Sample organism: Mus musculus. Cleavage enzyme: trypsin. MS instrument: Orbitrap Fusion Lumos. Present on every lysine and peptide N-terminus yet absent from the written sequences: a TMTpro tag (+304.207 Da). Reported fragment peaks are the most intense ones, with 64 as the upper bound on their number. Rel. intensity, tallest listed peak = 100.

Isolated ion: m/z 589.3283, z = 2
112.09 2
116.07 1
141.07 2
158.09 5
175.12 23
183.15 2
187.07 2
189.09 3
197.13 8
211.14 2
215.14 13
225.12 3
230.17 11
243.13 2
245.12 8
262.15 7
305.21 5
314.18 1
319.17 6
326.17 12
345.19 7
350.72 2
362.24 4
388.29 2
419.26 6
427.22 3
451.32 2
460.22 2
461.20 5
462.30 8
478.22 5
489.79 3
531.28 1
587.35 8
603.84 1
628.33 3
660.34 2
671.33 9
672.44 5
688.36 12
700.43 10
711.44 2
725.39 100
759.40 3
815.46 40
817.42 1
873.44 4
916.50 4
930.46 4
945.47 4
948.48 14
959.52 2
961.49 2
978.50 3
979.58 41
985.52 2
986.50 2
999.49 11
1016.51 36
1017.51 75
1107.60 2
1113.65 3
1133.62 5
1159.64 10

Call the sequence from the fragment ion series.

The precursor appears at m/z 589.3283 with charge 2+; its neutral mass is 1176.642 Da.

y ladder (C-terminus first), start = water + proton (19.018):
y1 175.12: +156.10 = R
y2 262.15: +87.03 = S
y4 478.22: +216.07 = maybe D + T, or E + S; order not shown
y6 688.36: +210.14 = maybe L/I + P; order not shown
y7 759.40: +71.04 = A
Remaining mass between the last y ion and MH+: 418.25 = possibly N, or G + G, after taking off the terminal +304.21

b ladder as read from the N-terminus, with a proton (1.007) as the base:
b1 362.24: +361.23 = G with the terminal +304.21
b2 419.26: +57.02 = G
b4 587.35: +168.09 = maybe A + P; order not shown
b5 700.43: +113.08 = L/I
b6 815.46: +115.03 = D
b7 916.50: +101.04 = T
MH+ - H2O - last b ion: 243.14 = maybe R + S; order not shown

b 587.35 plus y 688.36 differs from the neutral mass plus two protons by 97.05 = P

matched_peptide = GGAPLDTSR; calculated_mass = 1176.642 Da. The steps do not tell L from I, so the letters chosen there are not shown by the ladders.

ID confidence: 99%
Peak assignments: {"815.46": "b6", "175.12": "y1", "326.17": "int PLD", "688.36": "y6", "700.43": "b5", "671.33": "y6-NH3", "587.35": "b4", "462.30": "a3", "245.12": "y2-NH3", "345.19": "y3-H2O", "262.15": "y2", "419.26": "b2", "158.09": "y1-NH3", "305.21": "tag ion", "478.22": "y4", "461.20": "y4-NH3", "672.44": "a5", "362.24": "b1", "916.50": "b7", "427.22": "int PLDT", "759.40": "y7", "460.22": "y4-H2O", "112.09": "Imm-R-NH3", "985.52": "b8-H2O"}